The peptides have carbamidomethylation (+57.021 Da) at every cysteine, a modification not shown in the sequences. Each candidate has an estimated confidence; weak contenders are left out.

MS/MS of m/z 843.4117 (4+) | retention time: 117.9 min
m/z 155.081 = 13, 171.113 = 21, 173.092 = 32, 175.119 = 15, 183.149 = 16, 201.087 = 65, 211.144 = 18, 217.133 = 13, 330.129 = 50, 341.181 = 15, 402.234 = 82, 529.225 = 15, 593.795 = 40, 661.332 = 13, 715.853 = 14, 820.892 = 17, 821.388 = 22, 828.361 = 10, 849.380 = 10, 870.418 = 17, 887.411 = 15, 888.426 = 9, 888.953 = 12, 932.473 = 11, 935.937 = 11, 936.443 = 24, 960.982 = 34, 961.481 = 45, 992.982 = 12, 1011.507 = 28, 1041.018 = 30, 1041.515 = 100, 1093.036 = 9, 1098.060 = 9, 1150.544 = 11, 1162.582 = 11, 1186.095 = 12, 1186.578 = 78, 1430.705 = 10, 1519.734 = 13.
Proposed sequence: VASTPSSEQIADYTGSGPFVFRQDLWEPGTK
Certainty: strong, 90%
Formula: C151H224N38O50 | Monoisotopic mass: 3369.6154 Da | Explained intensity: 30% | Bonds covered: 9 of 30 | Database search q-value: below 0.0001 | Species: Ruegeria pomeroyi | Residues whose order the peaks leave open: V1-A2, S3-Q9, I10-A11, G17-E27, P28-K31
Fragment ions: y4 (402.234) | y17^2 M+1 (961.481) | y17^2 (960.982) | y18^2 (1011.507) | b2 (171.113) | b4-H2O (341.181) | int PSSEQ (529.225) | b9 (887.411) | y15^2 (888.953) | y16^2 (932.473) | y20^2 (1150.544) | y19^2 (1093.036)

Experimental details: Species listed for the study: Alteromonas macleodii and Ruegeria pomeroyi DSS-3. Conditions of this sample: strain: DSS-3; material: cells; medium: acetate. Peptides were produced with trypsin as the protease. The instrument was Orbitrap Fusion.